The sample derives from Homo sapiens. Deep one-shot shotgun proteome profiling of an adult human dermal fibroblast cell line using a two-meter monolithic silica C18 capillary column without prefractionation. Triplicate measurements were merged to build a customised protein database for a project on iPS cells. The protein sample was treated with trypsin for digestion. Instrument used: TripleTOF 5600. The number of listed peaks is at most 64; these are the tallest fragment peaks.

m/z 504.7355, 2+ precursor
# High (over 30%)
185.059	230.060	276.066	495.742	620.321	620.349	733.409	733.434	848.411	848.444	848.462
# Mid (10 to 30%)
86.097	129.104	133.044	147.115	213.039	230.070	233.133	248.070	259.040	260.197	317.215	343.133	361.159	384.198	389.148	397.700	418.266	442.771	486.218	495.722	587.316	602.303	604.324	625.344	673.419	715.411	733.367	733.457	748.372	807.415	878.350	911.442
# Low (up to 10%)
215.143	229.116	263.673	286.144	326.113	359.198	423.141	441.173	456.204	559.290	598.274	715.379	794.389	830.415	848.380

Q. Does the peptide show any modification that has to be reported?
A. Yes. The peptide carries the following: carbamidomethylation on C1.

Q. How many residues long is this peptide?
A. Length: 9 residues.

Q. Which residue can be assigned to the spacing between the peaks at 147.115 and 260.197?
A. Delta = 113.082; match: leucine or isoleucine (L/I) (residue mass 113.084).

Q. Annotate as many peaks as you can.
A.
| m/z | ion |
|---|---|
| 147.115 | y1 |
| 260.197 | y2 |
| 317.215 | y3 |
| 418.266 | y4 |
| 620.321 | y6 |
| 733.409 | y7 |
| 848.444 | y8 |
| 276.066 | b2 |
| 389.148 | b3 |
| 602.303 | y6-H2O |
| 715.411 | y7-H2O |
| 830.415 | y8-H2O |
| 133.044 | a1 |
| 248.070 | a2 |
| 361.159 | a3 |
| 495.722 | parent-H2O++ |
| 86.097 | imm(L/I) |

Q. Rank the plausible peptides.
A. C[Carbamidomethyl]DLDSTGLK - firm, 99%

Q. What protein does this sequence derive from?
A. Protein AHNAK2 (AHNAK2, Q8IVF2), residues 5271 to 5279.